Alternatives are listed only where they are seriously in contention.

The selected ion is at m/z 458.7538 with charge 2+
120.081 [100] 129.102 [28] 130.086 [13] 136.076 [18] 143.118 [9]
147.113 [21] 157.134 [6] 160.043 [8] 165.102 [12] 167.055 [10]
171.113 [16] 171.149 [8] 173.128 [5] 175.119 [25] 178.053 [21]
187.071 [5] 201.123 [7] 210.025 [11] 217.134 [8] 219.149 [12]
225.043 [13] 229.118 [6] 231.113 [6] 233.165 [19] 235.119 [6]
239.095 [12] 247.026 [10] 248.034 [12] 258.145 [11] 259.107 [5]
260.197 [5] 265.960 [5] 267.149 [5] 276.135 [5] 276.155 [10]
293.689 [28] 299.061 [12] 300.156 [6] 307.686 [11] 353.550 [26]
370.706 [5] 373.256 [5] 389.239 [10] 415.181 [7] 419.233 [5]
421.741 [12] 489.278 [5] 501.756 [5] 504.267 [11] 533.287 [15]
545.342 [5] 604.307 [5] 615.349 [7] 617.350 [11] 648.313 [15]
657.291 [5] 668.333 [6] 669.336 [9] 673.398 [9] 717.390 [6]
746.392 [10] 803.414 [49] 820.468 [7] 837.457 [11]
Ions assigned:
147.113: y1
276.155: y2
389.239: y3
504.267: y4
617.350: y5
746.392: y6
803.414: y7
171.113: b2
300.156: b3
129.102: y1-H2O
130.086: y1-NH3
258.145: y2-H2O
143.118: a2
415.181: internal-GEID
Plausible peptides:
1. LGEIDLEK | 0.99
Chemical formula: C40H69N9O15
Precursor error: +1.9 ppm
Explained intensity: 27%
Backbone bonds with an ion: 7 of 7
Species: Homo sapiens
Neutral mass: 915.493 Da
Order not fixed by the main ion series: none

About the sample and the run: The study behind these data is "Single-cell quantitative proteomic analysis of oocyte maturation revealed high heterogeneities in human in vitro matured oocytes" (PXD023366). The sample material stems from Homo sapiens. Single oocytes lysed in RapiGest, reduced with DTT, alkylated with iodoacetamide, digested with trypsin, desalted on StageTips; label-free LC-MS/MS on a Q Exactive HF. Recorded for this sample: material: oocyte (single cell); time: metaphase II; treatment: in vitro maturation. The protease here was trypsin. The mass spectrometer used was Q Exactive HF, with HCD as the fragmentation method.